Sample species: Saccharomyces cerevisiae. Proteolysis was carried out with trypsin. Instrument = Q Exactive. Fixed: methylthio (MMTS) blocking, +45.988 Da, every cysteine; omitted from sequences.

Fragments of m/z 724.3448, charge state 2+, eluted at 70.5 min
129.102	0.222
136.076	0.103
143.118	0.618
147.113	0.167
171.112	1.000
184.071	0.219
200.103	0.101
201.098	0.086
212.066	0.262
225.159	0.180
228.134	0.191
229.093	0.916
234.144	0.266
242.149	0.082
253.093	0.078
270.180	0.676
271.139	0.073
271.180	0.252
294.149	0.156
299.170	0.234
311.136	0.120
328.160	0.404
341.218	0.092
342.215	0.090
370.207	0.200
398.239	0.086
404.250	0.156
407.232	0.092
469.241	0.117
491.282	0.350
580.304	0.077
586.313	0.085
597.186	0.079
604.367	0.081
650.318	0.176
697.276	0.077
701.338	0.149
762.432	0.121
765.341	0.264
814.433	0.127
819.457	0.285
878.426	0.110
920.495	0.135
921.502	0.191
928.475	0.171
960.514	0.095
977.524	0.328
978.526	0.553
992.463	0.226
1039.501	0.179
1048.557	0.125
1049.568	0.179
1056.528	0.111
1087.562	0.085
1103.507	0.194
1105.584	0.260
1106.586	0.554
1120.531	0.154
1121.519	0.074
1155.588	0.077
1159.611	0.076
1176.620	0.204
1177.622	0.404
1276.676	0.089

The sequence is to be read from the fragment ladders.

Neutral precursor mass: 1446.675 Da, from m/z 724.3448 at charge 2+.

y ladder, read from the C-terminal end, beginning with water plus a proton (19.018):
y1 147.113: +128.095 = K
y2 294.149: +147.036 = M(+15.99)
y3 407.232: +113.083 = L/I
y5 650.318: +243.086 = a gap that fits D + Q, or E + N, or G + W (order open)
y6 765.341: +115.023 = D
y7 878.426: +113.085 = L/I
y8 992.463: +114.037 = N
y9 1120.531: +128.068 = Q
Delta (MH+ - last y): 327.15 = a gap of unknown composition

b ions read from the N-terminal end; the starting point is a proton (1.007):
b2 229.093: +228.086 = a gap that fits M + P, or N + N (order open)
b3 328.160: +99.067 = V

Putting the steps together: [228.086]VQNLD[243.086]LM[Oxidation]K. This is not a full sequence. I and L are not distinguished.

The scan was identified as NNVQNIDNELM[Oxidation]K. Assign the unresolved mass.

228.086 Da is NN, whose residues add up to 228.086.
243.086 Da is NE, whose residues add up to 243.086.
Peptide mass: 1446.677 Da (calculated).

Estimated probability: 0.99
Labelled peaks: 129.102 (y_1-H2O), 147.113 (y_1), 201.098 (a_2), 212.066 (b_2-NH3), 229.093 (b_2), 294.149 (y_2), 311.136 (b_3-NH3), 328.160 (b_3), 407.232 (y_3), 650.318 (y_5), 765.341 (y_6), 814.433 (y_7-CH4SO), 878.426 (y_7), 928.475 (y_8-CH4SO), 992.463 (y_8), 1056.528 (y_9-CH4SO), 1103.507 (y_9-NH3), 1120.531 (y_9)